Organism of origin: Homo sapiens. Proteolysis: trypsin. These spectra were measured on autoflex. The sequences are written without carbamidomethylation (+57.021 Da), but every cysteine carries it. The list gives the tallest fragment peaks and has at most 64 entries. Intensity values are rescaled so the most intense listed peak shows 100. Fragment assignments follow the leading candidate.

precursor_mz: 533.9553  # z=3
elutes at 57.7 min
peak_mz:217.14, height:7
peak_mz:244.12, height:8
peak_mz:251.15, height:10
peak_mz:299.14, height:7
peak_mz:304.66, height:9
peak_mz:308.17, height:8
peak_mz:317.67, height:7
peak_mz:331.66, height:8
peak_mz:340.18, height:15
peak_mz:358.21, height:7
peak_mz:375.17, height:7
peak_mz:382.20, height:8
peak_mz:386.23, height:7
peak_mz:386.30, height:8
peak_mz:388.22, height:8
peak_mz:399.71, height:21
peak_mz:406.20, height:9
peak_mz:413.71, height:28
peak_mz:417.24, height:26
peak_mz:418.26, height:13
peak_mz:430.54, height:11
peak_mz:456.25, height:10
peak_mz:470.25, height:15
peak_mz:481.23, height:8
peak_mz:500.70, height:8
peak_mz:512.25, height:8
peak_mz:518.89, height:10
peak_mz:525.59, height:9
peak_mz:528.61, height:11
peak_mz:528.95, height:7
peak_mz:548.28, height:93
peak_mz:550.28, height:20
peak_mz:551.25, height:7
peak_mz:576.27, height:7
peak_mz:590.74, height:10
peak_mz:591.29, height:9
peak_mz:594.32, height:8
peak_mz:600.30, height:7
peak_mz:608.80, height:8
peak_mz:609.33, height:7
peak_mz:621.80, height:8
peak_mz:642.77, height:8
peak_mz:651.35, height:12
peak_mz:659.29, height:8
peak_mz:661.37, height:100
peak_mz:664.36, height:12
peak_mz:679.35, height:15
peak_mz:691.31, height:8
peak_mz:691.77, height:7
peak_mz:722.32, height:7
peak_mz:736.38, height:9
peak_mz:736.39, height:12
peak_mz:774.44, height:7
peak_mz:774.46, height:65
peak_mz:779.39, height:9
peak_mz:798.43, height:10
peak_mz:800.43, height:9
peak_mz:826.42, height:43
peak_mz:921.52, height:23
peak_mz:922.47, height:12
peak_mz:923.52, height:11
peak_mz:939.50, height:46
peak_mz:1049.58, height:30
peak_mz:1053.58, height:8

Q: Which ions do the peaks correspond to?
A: {"417.24": "y3 +LER", "548.28": "y4 +M", "661.37": "y5 +I", "774.46": "y6 +L", "921.52": "y7 +F", "1049.58": "y9 +GA", "736.39": "y13^2", "304.66": "b6^2", "679.35": "b7 +A", "340.18": "b7^2", "826.42": "b8 +F", "413.71": "b8^2", "939.50": "b9 +L", "470.25": "b9^2", "591.29": "b6-NH3", "331.66": "b7-NH3^2", "922.47": "b9-NH3", "651.35": "a7", "800.43": "p^2", "251.15": "IH internal", "308.17": "IHG internal", "358.21": "LIM internal"}

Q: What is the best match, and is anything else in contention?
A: KGDIHGAFLIMLER (0.99)

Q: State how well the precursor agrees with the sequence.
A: Computed m/z 533.9607, giving -10.1 ppm error.

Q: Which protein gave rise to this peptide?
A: Vacuolar protein sorting-associated protein 8 homolog (VPS8, Q8N3P4), residues 1079 to 1092.

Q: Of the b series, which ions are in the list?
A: b6, b7, b8 and b9.

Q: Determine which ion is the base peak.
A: The ion at m/z 661.37 is y5, corresponding to the last 5 residues (IMLER), charge 1+.